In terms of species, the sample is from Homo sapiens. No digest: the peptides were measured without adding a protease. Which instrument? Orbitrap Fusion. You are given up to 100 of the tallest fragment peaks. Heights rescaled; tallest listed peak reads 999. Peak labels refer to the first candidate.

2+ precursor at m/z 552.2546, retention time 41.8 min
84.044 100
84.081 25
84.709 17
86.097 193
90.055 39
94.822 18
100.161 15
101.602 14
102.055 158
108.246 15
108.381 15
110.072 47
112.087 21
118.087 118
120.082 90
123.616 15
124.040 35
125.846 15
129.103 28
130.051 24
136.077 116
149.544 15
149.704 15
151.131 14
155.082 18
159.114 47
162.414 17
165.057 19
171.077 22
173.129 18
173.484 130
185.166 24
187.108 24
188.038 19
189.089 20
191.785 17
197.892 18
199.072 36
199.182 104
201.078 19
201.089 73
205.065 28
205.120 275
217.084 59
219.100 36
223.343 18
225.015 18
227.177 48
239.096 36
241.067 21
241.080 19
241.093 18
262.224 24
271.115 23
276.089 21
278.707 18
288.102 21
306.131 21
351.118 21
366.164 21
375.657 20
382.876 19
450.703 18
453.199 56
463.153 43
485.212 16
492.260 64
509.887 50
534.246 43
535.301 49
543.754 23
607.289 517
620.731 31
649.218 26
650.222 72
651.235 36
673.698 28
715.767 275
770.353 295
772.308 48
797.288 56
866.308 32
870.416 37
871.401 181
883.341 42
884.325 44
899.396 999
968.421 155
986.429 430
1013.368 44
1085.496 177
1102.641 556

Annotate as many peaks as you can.
y1 (118.087), y2 (205.120), b4 (492.260), b5 (607.289), b6 (770.353), b7 (899.396), b8 (986.429), y2-H2O (187.108), b8-H2O (968.421), a7 (871.401), int(ES-CO) (189.089), int(ES-H2O) (199.072), int(ES) (217.084), E-H2O immonium (84.044), E immonium (102.055), R-NH3 immonium (112.087), Y immonium (136.077)

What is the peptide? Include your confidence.
RTYADYESV
P(correct): 98%
Likely also present: GM[+15.9949]EEGEFSEA (2+, m/z 551.21): y1 (90.055), b2 (205.065), y2 (219.100), y3 (306.131), y4 (453.199), b4 (463.153), b6 (649.218)